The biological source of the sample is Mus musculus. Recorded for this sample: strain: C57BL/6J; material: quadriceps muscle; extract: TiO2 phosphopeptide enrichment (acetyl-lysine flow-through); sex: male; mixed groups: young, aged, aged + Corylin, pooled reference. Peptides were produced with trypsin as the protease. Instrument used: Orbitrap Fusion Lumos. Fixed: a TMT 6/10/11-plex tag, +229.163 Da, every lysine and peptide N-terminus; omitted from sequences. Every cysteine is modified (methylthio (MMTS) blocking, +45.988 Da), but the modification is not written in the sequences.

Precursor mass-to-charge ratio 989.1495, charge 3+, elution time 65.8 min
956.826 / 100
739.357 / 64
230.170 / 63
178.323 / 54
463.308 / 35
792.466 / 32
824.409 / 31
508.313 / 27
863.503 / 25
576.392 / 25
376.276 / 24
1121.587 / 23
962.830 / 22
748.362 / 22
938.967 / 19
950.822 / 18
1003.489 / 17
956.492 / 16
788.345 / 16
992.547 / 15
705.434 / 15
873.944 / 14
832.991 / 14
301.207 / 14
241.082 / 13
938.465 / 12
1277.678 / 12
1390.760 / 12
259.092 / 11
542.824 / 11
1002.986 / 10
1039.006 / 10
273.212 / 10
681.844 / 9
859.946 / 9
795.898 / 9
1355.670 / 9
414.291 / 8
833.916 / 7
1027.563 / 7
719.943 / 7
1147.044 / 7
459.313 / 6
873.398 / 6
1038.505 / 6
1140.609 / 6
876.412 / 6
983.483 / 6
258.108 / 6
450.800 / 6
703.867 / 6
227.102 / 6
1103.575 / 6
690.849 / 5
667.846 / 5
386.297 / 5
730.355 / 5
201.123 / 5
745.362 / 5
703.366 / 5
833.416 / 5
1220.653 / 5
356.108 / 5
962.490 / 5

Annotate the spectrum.
* 201.123 = LS internal
* 230.170 = whole tag
* 241.082 = EE-H2O internal
* 259.092 = EE internal
* 273.212 = a(1)
* 301.207 = b(1)
* 376.276 = y(1)
* 386.297 = a(2)
* 414.291 = b(2)
* 450.800 = b(4)(2+)
* 463.308 = y(2)
* 508.313 = b(5)(2+)
* 542.824 = b(6)-H3PO4(2+)
* 576.392 = y(3)
* 681.844 = b(8)-H3PO4(2+)
* 705.434 = y(4)
* 739.357 = b(9)-H3PO4(2+)
* 788.345 = b(9)(2+)
* 792.466 = y(5)
* 795.898 = b(10)-H3PO4(2+)
* 824.409 = b(11)-H3PO4(2+)
* 863.503 = y(6)
* 873.398 = b(11)(2+)
* 873.944 = b(12)-H3PO4(2+)
* 938.465 = b(13)-H3PO4(2+)
* 938.967 = b(13)-H3PO4(2+) isotope
* 956.492 = parent-H3PO4(3+)
* 983.483 = parent-NH3(3+)
* 992.547 = y(7)
* 1002.986 = b(14)-H3PO4(2+)
* 1003.489 = b(14)-H3PO4(2+) isotope
* 1038.505 = b(15)-H3PO4(2+)
* 1039.006 = b(15)-H3PO4(2+) isotope
* 1103.575 = y(8)-H2O
* 1121.587 = y(8)
* 1220.653 = y(9)
* 1277.678 = y(10)
* 1390.760 = y(11)

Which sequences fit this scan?
AIEKDS[+79.9663]CEDIGVEEASELSK (very strong, 99%)

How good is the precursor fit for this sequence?
Computed m/z 989.1512, giving -1.7 ppm error.

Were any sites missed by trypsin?
No cut occurred after K4, so the count is 1.